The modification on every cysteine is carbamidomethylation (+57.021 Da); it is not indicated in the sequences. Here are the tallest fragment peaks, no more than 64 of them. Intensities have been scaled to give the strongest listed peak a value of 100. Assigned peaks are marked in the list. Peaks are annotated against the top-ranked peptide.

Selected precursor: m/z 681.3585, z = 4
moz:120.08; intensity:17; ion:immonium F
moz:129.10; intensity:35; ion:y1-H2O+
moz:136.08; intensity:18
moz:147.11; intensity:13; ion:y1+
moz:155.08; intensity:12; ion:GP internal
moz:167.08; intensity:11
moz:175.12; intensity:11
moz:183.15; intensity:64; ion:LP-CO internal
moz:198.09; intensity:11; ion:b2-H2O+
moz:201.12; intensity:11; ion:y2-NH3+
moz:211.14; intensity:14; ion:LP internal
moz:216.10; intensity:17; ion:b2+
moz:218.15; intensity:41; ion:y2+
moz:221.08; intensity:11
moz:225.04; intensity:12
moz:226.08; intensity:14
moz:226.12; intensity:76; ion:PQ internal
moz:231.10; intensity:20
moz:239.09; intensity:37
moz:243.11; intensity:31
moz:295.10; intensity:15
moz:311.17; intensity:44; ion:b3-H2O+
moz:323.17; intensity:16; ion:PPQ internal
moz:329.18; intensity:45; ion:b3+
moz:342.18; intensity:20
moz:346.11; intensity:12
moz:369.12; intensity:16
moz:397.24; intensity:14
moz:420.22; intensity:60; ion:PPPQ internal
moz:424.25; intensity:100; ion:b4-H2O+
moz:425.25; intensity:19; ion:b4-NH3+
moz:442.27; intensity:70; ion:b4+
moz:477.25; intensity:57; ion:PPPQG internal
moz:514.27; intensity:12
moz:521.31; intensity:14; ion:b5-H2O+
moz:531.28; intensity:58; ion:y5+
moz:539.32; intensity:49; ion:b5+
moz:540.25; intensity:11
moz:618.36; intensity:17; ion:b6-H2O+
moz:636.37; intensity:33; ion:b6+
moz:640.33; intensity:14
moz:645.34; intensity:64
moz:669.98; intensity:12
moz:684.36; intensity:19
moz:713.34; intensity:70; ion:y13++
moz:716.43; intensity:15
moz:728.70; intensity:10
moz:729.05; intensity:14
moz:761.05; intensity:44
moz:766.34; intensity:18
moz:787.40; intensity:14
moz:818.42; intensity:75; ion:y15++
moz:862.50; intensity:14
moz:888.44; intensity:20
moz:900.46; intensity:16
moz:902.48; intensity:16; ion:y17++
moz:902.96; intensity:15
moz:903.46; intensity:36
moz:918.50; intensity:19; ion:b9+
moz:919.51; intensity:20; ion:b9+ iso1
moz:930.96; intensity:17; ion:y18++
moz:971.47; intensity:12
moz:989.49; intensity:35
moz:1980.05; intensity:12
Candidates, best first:
1) QSILPPPQGPAPIPFQHRGGDSPEAK with an M+1 precursor [0.90]
Mods: none
Chemical formula: C122H189N35O36
Monoisotopic mass: 2720.4034 Da
Matched intensity: 63%
Backbone bonds with an ion: 12 of 25
Source protein: Epidermal growth factor receptor kinase substrate 8-like protein 2 (EPS8L2, Q9H6S3)
Residues: 196-221
Species: Homo sapiens
Neutral mass: 2721.405 Da (M+1 peak)
Order not shown by the fragments: Q1-S2, P7-Q8, P10-A11, P12-I13, P14-D21, S22-E24

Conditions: Material from Homo sapiens was analysed. The sample was digested using trypsin. The technique used to fragment the peptides was HCD.